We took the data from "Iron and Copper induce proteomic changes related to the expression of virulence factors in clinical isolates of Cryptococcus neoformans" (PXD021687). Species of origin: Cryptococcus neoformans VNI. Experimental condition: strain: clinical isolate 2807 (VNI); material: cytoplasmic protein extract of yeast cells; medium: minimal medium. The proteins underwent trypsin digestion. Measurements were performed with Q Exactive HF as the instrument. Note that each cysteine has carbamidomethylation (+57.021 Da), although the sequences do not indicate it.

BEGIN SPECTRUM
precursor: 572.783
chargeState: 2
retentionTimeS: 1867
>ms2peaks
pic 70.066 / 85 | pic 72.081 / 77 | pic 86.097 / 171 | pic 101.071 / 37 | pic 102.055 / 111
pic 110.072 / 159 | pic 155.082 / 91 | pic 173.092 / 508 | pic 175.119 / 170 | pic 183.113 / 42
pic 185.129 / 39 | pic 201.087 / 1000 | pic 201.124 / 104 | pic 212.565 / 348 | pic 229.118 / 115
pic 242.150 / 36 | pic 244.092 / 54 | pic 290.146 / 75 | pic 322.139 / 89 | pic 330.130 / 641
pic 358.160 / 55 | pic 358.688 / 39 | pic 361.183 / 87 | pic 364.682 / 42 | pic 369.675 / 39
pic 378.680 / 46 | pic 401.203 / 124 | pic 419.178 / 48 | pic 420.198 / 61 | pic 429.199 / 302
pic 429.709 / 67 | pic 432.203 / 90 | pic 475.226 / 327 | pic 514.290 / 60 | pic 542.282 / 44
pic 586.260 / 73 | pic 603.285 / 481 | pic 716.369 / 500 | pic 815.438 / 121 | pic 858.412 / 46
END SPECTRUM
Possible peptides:
* AEEVLQNADR: high
Theoretical neutral mass: 1143.5520 Da; Matched intensity: 80%; Bond coverage: 8 of 9; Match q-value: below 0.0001; Species: Cryptococcus neoformans; Measured neutral mass: 1143.551 Da
Annotated peaks:
b2+: 201.09
b3+: 330.13
a2+: 173.09
y6+: 716.37
y5+: 603.29
y4+: 475.23
b4+: 429.20
imm. L/I: 86.10
y1+: 175.12
a4+: 401.20
y7+: 815.44
int(EV): 229.12
imm. E: 102.06
int(EV-CO): 201.12
y3+: 361.18
imm. V: 72.08
y2+: 290.15
y5-NH3+: 586.26
a5+: 514.29
int(EEV): 358.16
b5+: 542.28
y6++: 358.69
imm. Q: 101.07
int(LQ): 242.15